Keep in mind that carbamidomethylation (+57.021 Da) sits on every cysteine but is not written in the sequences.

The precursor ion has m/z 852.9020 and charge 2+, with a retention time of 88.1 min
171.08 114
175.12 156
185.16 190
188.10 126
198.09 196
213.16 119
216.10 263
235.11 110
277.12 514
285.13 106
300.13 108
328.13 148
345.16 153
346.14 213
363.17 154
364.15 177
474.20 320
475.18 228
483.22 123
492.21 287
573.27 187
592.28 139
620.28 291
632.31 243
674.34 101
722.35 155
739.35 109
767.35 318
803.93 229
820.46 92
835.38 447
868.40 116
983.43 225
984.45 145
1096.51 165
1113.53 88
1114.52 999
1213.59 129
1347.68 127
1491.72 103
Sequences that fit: {"QSFEVPEQQHFTDL": "90%"}
PTMs: none
Molecular formula: C76H109N19O26
Monoisotopic mass: 1703.7791 Da
Error: +6.1 ppm
Matched intensity: 65%
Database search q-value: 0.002
Termini: one end was not made by the enzyme
Residues whose order the peaks leave open: Q1-S2, P6-Q9, H10-L14
Explained peaks: a(2) = 188.10 | b(2)-H2O = 198.09 | b(2) = 216.10 | internal-SF = 235.11 | internal-FE = 277.12 | internal-HF = 285.13 | b(3)-H2O = 345.16 | b(3)-NH3 = 346.14 | b(3) = 363.17 | internal-SFE = 364.15 | b(4)-H2O = 474.20 | b(4)-NH3 = 475.18 | internal-PEQQ = 483.22 | b(4) = 492.21 | b(5)-H2O = 573.27 | internal-PEQQH = 620.28 | y(5) = 632.31 | internal-PEQQHF = 767.35 | y(9)-H2O = 1096.51 | y(9) = 1114.52 | y(10) = 1213.59

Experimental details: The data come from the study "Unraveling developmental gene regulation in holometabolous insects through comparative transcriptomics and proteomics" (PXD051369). The sample analysed here came from Bombyx mori. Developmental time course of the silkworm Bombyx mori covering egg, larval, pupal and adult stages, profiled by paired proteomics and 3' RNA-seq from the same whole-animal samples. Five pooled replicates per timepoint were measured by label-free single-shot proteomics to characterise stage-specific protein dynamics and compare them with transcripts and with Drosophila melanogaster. Sample details: material: whole animal; time: egg, freshly laid (white); stage: egg. Digestion was done with trypsin. Peptides were fragmented with HCD and the spectra were recorded on Orbitrap Exploris 480.